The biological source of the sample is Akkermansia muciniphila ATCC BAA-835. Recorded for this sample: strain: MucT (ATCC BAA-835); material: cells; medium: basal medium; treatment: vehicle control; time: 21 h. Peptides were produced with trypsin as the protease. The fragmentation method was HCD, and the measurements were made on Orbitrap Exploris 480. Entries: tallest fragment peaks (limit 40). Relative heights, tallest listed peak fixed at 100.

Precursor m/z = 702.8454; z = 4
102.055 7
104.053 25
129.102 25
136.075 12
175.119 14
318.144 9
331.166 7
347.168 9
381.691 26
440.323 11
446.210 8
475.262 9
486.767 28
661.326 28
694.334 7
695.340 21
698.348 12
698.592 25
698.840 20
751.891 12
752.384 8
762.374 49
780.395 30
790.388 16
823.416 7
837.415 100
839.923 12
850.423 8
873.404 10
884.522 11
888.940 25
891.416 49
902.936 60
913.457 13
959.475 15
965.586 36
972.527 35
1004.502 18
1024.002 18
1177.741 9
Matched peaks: {"175.119": "y1 +R", "347.168": "y3 +GD", "475.262": "y4 +K", "661.326": "y6 +GE", "331.166": "y6(2+)", "762.374": "y7 +T", "381.691": "y7(2+)", "891.416": "y8 +E", "446.210": "y8(2+)", "1004.502": "y9 +L", "695.340": "b11(2+)", "780.395": "b13(2+) +LG", "837.415": "b14(2+) +N", "902.936": "b15(2+) +M", "959.475": "b16(2+) +L", "1024.002": "b17(2+) +E", "873.404": "y8-18", "698.348": "precursor-18(4+)", "698.592": "precursor-17(4+)", "102.055": "imm(E)", "104.053": "imm(M)", "136.075": "imm(Y)", "698.840": "precursor-17(4+) 13C"}
What it could be:
1) YRLPERGEWMALGNMLETGEKGDR 90%
Modifications: none | Monoisotopic mass: 2807.3483 Da | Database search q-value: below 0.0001 | Protein match: Sulfatase-modifying factor enzyme-like domain-containing protein (Amuc_1788, B2UMQ0) | Precursor neutral mass: 2807.352 Da | Stretches of unproven order: Y1-A11, L12-G13, G19-E20, G22-D23